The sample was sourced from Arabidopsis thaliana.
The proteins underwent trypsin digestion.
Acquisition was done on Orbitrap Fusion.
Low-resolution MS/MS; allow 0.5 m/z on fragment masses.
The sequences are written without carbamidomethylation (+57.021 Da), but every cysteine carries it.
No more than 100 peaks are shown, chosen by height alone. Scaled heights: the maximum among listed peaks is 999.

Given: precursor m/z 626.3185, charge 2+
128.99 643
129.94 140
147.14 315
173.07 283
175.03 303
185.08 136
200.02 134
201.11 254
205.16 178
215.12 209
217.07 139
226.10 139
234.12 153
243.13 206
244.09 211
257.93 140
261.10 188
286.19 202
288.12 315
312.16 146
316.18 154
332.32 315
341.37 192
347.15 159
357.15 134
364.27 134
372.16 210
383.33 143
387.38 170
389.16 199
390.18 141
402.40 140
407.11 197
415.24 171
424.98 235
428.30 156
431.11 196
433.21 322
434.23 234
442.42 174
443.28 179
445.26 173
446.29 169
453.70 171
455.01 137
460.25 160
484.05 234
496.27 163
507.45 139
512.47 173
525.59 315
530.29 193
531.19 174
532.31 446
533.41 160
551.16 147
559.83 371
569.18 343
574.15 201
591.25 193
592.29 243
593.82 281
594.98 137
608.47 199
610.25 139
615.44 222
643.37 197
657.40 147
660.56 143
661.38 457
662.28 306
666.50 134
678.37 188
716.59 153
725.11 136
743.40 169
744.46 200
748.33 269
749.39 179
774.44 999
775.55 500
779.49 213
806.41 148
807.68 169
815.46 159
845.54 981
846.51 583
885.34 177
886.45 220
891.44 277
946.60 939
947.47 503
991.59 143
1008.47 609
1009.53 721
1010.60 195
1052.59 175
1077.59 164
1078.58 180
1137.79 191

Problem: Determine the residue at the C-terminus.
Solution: The residue is lysine (K).

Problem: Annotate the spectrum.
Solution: y(3) = 261.10; y(4) = 332.32; y(5) = 433.21; y(6) = 532.31; y(7) = 661.38; y(8) = 774.44; y(9) = 845.54; y(10) = 946.60; y(11) = 1077.59; b(2) = 175.03; b(4) = 407.11; b(6) = 591.25; b(10) = 991.59; y(3)-H2O = 243.13; y(5)-H2O = 415.24; y(7)-H2O = 643.37; b(3)-H2O = 288.12; b(4)-H2O = 389.16; b(5)-H2O = 460.25; y(1) or a(2) = 147.14; y(6) isotope = 533.41; y(8) isotope = 775.55; y(9) isotope = 846.51; y(10) isotope = 947.47

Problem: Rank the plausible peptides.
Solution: SSMTALEVTAGGK 0.99

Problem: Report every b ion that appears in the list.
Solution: b2, b4, b6 and b10.

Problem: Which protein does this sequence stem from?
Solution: Structural maintenance of chromosomes protein 2-1 (SMC2-1, Q9C5Y4), residues 534 to 546; it is shared, with other genes numbering 11.